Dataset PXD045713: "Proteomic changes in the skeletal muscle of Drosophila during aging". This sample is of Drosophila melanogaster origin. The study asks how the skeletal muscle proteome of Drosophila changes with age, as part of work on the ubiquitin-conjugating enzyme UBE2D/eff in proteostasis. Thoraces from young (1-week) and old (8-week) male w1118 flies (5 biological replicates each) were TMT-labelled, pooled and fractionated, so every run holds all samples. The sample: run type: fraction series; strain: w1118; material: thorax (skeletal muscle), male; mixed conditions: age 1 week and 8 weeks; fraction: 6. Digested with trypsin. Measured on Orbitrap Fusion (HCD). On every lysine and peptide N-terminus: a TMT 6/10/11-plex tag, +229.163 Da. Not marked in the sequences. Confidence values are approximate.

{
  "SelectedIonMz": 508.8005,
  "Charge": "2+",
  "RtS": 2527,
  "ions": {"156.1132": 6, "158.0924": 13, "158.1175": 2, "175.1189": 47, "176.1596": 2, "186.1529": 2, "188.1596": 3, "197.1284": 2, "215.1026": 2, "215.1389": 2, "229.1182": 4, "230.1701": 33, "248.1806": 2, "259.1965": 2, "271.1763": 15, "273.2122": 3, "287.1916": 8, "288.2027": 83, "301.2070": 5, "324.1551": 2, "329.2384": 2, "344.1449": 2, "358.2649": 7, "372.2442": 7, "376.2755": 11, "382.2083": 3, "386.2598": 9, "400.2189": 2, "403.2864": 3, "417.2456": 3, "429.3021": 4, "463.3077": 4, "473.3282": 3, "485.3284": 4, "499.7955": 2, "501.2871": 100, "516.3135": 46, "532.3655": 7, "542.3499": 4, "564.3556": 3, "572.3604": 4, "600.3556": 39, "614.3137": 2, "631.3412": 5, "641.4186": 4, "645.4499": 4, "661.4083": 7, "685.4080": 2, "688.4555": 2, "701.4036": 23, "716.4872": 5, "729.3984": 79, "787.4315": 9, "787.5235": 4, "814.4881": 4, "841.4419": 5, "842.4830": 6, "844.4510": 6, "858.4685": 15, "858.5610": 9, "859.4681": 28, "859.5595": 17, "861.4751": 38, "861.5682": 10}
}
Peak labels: y_1-NH3 (158.0924), y_1 (175.1189), internal VD (215.1026), internal VE (229.1182), whole tag (230.1701), a_1 (259.1965), y_2-NH3 (271.1763), b_1 (287.1916), y_2 (288.2027), internal DVE (344.1449), a_2 (358.2649), b_2 (386.2598), y_3-NH3 (400.2189), y_3 (417.2456), precursor-H2O^2 (499.7955), b_3 (501.2871), y_4 (516.3135), a_4 (572.3604), b_4 (600.3556), y_5-NH3 (614.3137), y_5 (631.3412), a_5 (701.4036), b_5 (729.3984), a_6 (814.4881), b_6 (842.4830)
Sequence: GVDVELR (prob. 99%)
Error: -0.1 ppm; Matched intensity: 68%; Cleavages seen: 6 of 6; Precursor neutral mass: 1015.586 Da; Stretches of unproven order: none